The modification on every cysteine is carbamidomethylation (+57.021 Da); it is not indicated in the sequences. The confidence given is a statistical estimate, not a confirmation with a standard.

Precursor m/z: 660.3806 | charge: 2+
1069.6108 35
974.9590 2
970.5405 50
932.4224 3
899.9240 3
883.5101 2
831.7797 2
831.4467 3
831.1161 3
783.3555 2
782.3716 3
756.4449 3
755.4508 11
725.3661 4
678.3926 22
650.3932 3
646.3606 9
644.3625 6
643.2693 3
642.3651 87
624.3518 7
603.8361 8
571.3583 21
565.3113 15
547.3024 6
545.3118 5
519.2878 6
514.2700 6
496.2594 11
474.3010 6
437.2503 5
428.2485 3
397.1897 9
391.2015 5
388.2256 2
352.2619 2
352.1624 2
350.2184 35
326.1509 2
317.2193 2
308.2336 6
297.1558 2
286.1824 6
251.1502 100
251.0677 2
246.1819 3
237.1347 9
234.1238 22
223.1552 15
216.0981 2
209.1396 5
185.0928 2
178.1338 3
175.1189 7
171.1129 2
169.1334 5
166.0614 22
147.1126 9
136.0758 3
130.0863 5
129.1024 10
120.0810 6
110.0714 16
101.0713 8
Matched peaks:
Q immonium: 101.07
H immonium: 110.07
y1-H2O: 129.10
y1-NH3: 130.09
y1: 147.11
AV internal: 171.11
HV-CO internal: 209.14
SQ internal: 216.10
a2: 223.16
HV internal: 237.13
y2: 246.18
b2: 251.15
y3: 317.22
PPM internal: 326.15
b3: 350.22
b7++: 388.23
PPMA internal: 397.19
VSQI internal: 428.25
b4: 437.25
PPMAV internal: 496.26
y5: 545.31
b5-H2O: 547.30
b5: 565.31
y11++: 603.84
y6: 642.37
b6: 678.39
y7: 755.45
y8: 883.51
y9: 970.54
y10: 1069.61
Leading candidate: LHVSQIPPMAVK 99%
PTMs: none | Source protein: Pre-mRNA cleavage complex 2 protein Pcf11 (PCF11, O94913) | Location: 256-267 | Taxon: Homo sapiens | Precursor neutral mass: 1318.747 Da | Order taken from the database: P8-M9

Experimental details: Derived from Homo sapiens. Sample conditions: strain: U2OS; treatment: hydroxyurea; time: 24 h; extract: His10-SUMO-2 conjugate purification (denaturing). The protein sample was treated with trypsin for digestion. The technique used to fragment the peptides was HCD.